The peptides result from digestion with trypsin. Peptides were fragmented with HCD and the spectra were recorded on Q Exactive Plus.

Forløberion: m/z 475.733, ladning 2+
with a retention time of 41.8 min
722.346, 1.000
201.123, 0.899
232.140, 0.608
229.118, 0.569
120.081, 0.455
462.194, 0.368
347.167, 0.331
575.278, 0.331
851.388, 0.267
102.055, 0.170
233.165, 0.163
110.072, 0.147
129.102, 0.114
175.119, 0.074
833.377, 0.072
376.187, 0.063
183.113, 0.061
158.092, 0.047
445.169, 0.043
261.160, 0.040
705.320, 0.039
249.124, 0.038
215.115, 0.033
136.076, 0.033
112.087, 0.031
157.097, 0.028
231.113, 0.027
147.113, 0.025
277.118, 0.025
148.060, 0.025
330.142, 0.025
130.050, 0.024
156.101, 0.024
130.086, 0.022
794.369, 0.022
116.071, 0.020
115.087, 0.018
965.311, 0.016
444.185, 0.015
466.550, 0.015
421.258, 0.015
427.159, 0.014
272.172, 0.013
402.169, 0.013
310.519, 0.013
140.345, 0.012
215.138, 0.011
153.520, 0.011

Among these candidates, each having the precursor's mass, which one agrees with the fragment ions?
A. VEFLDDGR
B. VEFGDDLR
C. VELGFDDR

A; VEFLDDGR.

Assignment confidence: 99%
Ion assignments:
ion	m/z
imm(E)	102.055
imm(R-NH3)	112.087
imm(F)	120.081
y1-NH3	158.092
y1	175.119
a2	201.123
y2-NH3	215.115
b2	229.118
y2	232.140
internal FL-CO	233.165
internal EF-CO	249.124
internal FL	261.160
internal EF	277.118
y3-NH3	330.142
y3	347.167
b3	376.187
y4-H2O	444.185
y4-NH3	445.169
y4	462.194
y5	575.278
y6-NH3	705.320
y6	722.346
y7-H2O	833.377
y7	851.388